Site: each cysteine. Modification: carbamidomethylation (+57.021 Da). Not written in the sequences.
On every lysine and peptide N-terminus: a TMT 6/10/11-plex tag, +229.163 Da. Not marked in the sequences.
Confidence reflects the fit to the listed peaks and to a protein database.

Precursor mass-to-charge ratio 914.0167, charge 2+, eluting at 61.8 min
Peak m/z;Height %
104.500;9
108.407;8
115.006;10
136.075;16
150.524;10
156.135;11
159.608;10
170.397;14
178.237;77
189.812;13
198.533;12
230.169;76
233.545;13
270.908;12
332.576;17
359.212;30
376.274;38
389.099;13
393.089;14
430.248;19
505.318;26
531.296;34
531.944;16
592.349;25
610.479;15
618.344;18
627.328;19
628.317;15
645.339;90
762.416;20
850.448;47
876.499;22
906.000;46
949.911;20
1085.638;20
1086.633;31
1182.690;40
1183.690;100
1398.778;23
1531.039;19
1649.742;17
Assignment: EATNPPIIQEEK (99%)
Molecular formula: C75[13C]8H137N17[15N]2O26; Calculated monoisotopic mass: 1826.0191 Da; Error: -0.2 ppm; Intensity explained: 39%; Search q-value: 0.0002; Protein match: Protein disulfide-isomerase (PDIA3, A0ABI8ACP4); Residues: 483-494
Assignments: 645.34 (b4) | 230.17 (cleaved tag) | 1182.69 (y8) | 376.27 (y1) | 531.30 (b3) | 359.21 (b1) | 505.32 (y2) | 1085.64 (y7) | 762.42 (y4) | 430.25 (b2) | 627.33 (b4-18) | 628.32 (b4-17)

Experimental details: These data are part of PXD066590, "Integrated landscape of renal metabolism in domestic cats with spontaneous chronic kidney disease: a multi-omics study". In terms of species, the sample is from Felis catus. The sample: material: kidney cortex. The peptides come from proteins digested with trypsin. The instrument was Orbitrap Fusion Lumos.